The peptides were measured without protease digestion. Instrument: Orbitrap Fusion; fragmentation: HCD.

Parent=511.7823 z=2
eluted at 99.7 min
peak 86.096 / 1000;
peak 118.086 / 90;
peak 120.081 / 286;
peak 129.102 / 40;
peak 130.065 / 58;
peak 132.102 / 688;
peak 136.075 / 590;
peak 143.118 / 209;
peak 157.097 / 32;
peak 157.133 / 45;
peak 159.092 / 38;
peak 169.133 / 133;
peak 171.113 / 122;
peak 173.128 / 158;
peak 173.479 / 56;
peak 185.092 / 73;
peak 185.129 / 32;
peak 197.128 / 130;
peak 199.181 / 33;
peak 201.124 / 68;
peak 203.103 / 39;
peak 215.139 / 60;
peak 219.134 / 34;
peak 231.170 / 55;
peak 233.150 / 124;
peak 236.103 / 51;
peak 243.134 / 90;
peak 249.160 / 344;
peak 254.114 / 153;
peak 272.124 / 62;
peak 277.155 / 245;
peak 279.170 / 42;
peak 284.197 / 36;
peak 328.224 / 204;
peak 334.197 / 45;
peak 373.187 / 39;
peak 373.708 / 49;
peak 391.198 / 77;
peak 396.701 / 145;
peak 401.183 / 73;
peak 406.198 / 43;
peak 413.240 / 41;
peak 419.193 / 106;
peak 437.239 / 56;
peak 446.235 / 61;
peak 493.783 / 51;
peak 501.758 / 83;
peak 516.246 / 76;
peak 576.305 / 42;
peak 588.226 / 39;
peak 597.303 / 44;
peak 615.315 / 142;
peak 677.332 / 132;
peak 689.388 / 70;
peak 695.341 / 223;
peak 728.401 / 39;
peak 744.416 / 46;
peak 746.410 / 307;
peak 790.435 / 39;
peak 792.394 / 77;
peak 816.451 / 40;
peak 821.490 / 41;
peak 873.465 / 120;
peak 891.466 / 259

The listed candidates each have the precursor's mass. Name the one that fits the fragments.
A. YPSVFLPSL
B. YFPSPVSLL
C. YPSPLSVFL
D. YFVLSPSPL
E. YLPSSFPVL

E.

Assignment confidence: almost certain
Peak identities: immonium L/I (86.096), immonium F (120.081), y1 (132.102), immonium Y (136.075), internal PS-CO (157.097), internal PV-CO (169.133), internal PS (185.092), internal PV (197.128), y2 (231.170), a2 (249.160), internal PSS-H2O (254.114), internal PSS (272.124), b2 (277.155), y3 (328.224), internal PSSF (419.193), internal PSSFP (516.246), internal PSSFPV (615.315), b6-H2O (677.332), b6 (695.341), y7-H2O (728.401), y7 (746.410), b7 (792.394), b8 (891.466)